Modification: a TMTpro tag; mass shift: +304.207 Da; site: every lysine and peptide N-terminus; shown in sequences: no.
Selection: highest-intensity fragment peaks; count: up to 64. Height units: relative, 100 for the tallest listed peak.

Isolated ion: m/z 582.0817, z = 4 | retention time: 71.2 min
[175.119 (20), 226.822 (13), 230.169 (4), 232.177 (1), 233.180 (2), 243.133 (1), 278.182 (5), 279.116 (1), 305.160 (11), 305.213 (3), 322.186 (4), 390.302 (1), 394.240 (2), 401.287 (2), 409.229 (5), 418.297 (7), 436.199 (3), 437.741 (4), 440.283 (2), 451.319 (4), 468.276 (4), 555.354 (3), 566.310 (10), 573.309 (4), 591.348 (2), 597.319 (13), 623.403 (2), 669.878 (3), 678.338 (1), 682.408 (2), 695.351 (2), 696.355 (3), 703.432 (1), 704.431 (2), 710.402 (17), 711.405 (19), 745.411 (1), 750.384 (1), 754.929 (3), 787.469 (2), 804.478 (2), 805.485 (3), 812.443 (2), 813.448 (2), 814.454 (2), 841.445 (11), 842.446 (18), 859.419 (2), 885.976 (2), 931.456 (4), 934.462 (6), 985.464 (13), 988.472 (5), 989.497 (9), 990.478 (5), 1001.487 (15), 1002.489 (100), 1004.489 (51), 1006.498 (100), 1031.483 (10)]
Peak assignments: 175.119: y1 | 401.287: y3 | 669.878: y9(2+) | 754.929: y11(2+) | 812.443: y12(2+) | 885.976: y13(2+) | 418.297: b1 | 555.354: b2 | 278.182: b2(2+) | 409.229: b4(2+) | 437.741: b5(2+) | 390.302: a1 | 305.213: intact tag
Candidates, best first:
1. IHFDGLSSSEKDLLR [90%]
Monoisotopic mass: 2324.2985 Da
Share of listed intensity explained: 11%
Backbone bonds with an ion: 8 of 14
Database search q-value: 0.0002
Protein: PilZ domain-containing protein (Bd2524, Q6MK86)
Residues: 200-214
Precursor neutral mass: 2324.298 Da
Order not shown by the fragments: S7-D12

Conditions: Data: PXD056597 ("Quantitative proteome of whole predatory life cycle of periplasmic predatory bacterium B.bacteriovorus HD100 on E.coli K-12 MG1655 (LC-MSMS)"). The analysed material came from Bdellovibrio bacteriovorus HD100. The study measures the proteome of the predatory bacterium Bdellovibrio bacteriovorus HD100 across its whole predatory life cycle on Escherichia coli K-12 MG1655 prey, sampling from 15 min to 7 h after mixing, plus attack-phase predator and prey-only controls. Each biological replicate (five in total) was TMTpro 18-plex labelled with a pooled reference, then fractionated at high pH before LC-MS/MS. Conditions of this sample: strain: HD100 and K-12 MG1655; material: cell pellet; genotype: wild type; medium: Ca/HEPES buffer. Enzyme used for proteolysis: trypsin. Data acquired on Orbitrap Fusion Lumos.